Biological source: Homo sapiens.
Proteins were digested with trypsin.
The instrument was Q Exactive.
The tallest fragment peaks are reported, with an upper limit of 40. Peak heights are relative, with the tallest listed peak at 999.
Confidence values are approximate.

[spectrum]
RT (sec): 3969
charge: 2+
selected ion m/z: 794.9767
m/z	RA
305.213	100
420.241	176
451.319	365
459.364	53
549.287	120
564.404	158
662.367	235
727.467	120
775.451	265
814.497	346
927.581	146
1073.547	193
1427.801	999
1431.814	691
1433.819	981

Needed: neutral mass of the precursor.
Take the m/z, subtract 1.00728, multiply what remains by 2, and you get 1587.939 Da.

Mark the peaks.
451.319 is y1, 814.497 is y4, 775.451 is b4, 662.367 is b3, 420.241 is b1, 564.404 is y2, 927.581 is y5, 549.287 is b2, 727.467 is y3, 305.213 is whole tag

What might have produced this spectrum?
1) (+304.21)-DELLSYIK(+304.21), very high, 99%

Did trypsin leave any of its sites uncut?
It has none.